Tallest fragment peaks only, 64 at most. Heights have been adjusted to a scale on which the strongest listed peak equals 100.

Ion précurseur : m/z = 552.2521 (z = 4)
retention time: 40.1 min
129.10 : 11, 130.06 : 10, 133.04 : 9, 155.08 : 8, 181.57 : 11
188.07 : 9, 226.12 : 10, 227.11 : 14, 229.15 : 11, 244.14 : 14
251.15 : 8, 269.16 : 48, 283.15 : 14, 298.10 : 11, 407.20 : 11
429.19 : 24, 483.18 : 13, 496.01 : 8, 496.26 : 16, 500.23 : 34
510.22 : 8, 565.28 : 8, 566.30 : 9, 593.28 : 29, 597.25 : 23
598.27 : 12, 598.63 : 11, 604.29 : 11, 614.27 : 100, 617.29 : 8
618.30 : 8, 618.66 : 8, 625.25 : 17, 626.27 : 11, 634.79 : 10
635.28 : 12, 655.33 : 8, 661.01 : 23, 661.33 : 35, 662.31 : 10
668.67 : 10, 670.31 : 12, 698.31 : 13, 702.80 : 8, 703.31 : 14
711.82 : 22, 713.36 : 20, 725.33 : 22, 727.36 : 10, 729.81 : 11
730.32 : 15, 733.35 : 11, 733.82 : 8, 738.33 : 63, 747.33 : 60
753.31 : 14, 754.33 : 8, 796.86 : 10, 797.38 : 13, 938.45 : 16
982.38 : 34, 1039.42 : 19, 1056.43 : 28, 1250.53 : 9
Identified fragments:
269.16,y2 +HL
429.19,y3 +C[Carbamidomethyl]
500.23,y4 +A
614.27,y5 +N
938.45,y9
727.36,y14 2+
244.14,b2 +SR
407.20,b3 +Y
593.28,b4 +W
753.31,b5 +C[Carbamidomethyl]
982.38,b7 +ND
711.82,b12 2+
747.33,b13 2+ +A
796.86,b14 2+ +V
251.15,y2-H2O
597.25,y5-NH3
604.29,y12-NH3 2+
227.11,b2-NH3
483.18,b7-NH3 2+
1250.53,b10-H2O
626.27,b10-NH3 2+
702.80,b12-H2O 2+
738.33,b13-H2O 2+
565.28,a4
155.08,PG internal
226.12,PGA internal
298.10,C[Carbamidomethyl]H internal
133.04,immonium C(cam)
Top hit: SRYWC[Carbamidomethyl]NDGKTPGAVNAC[Carbamidomethyl]HL
Confidence: near certain
Close rivals: -
Chemical formula: C93H140N30O29S2; Matched intensity: 57%; Taxon: Homo sapiens; Order not fixed by the main ion series: S1-R2, N6-D7, G8-T10, P11-G12, H18-L19

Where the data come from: Organism: Homo sapiens. Recorded for this sample: material: tear fluid; extract: endogenous peptides (10 kDa filtrate). The analysis was done without digesting the sample with a protease. Fragmentation: HCD; instrument: Orbitrap Eclipse.